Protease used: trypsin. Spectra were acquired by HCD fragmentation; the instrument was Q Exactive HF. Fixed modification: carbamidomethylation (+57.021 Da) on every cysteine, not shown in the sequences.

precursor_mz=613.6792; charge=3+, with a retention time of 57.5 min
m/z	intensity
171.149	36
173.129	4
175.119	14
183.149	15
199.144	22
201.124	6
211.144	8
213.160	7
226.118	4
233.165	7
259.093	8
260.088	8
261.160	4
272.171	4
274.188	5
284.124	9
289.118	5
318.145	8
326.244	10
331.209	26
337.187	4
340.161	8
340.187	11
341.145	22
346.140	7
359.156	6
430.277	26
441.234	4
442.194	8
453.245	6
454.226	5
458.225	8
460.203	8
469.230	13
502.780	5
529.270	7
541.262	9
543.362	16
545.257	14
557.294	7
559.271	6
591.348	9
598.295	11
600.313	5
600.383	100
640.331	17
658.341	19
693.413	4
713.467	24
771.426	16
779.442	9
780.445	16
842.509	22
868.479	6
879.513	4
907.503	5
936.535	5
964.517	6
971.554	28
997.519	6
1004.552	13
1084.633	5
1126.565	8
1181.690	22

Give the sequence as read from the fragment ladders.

Precursor at m/z 613.6792 and 3+, hence neutral mass 1838.016 Da.

y series, C-terminal residue first, counted from water plus a proton (19.018):
y1 175.119: +156.101 = R
y2 274.188: +99.069 = V
y3 331.209: +57.021 = G
y4 430.277: +99.068 = V
y5 543.362: +113.085 = L/I
y6 600.383: +57.021 = G
y7 713.467: +113.084 = L/I
y8 842.509: +129.042 = E
y9 971.554: +129.045 = E
y10 1084.633: +113.079 = L/I
y11 1181.690: +97.057 = P
Interval from the last y ion to the full peptide (MH+): 657.33 = a gap, left open

b ladder, read from the N-terminal end, beginning with a proton (1.007):
b2 199.144: +198.137 = perhaps V + V
b ion 458.225: +259.081 = a mass that would fit C(+57.02) + V, or M + Q
b ion 557.294: +99.069 = V
b ion 658.341: +101.047 = T
b ion 868.479: +210.138 = a mass that would fit L/I + P
b ion 997.519: +129.040 = E
b ion 1126.565: +129.046 = E

Partial sequence: [198.137][259.081]VTPLEELGLVGVR. Read L as L or I.

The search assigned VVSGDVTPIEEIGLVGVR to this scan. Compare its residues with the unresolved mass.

- VV: calculated 198.137, observed 198.137
- SGD: calculated 259.080, observed 259.081
The whole peptide comes to 1838.015 Da, against 1838.016 measured.

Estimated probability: 99%
Peak annotations: 171.149 -> a(2), 173.129 -> int(VT-CO), 175.119 -> y(1), 183.149 -> int(PI-CO), 199.144 -> b(2), 201.124 -> int(VT), 211.144 -> int(PI), 213.160 -> int(LV), 259.093 -> int(EE), 260.088 -> int(SGD), 274.188 -> y(2), 331.209 -> y(3), 340.187 -> int(PIE), 359.156 -> int(VSGD), 430.277 -> y(4), 441.234 -> int(TPIE), 458.225 -> b(5), 469.230 -> int(PIEE), 543.362 -> y(5), 557.294 -> b(6), 591.348 -> y(11)²⁺, 600.383 -> y(6), 640.331 -> b(7)-H2O, 658.341 -> b(7), 713.467 -> y(7), 842.509 -> y(8), 868.479 -> b(9), 971.554 -> y(9), 997.519 -> b(10), 1084.633 -> y(10), 1126.565 -> b(11), 1181.690 -> y(11)